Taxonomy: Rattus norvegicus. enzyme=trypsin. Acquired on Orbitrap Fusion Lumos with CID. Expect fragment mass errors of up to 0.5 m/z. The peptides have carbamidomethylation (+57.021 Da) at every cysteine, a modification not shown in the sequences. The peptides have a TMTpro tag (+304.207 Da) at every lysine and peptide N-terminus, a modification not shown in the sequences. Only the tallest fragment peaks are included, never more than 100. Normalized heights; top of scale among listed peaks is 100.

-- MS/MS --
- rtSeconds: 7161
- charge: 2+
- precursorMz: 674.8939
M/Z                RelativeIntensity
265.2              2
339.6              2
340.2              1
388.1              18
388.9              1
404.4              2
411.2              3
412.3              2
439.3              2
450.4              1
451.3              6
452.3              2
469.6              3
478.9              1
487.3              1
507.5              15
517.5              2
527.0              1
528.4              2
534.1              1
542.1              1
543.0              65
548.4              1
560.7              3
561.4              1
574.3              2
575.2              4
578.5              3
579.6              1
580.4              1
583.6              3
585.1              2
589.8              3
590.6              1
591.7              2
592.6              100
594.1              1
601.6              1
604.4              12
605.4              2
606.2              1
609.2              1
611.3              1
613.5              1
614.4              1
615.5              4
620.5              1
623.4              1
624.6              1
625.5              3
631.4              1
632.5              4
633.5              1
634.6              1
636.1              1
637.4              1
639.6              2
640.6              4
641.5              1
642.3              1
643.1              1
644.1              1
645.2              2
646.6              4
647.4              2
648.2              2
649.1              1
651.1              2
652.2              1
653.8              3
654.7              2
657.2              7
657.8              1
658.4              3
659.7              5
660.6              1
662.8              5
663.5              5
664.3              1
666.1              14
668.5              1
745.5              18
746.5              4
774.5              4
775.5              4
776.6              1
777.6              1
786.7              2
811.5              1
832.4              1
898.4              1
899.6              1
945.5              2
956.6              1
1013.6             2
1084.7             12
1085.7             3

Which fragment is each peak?
265.2 y2 +VF
507.5 y6
945.5 y10
632.5 b3 +VID
745.5 b4 +L
1084.7 b9
604.4 y7 or a3
666.1 precursor-H2O++
633.5 b3 M+1
746.5 b4 M+1
1085.7 b9 M+1

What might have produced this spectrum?
1. VIDLPGGGAVF	very strong, 99%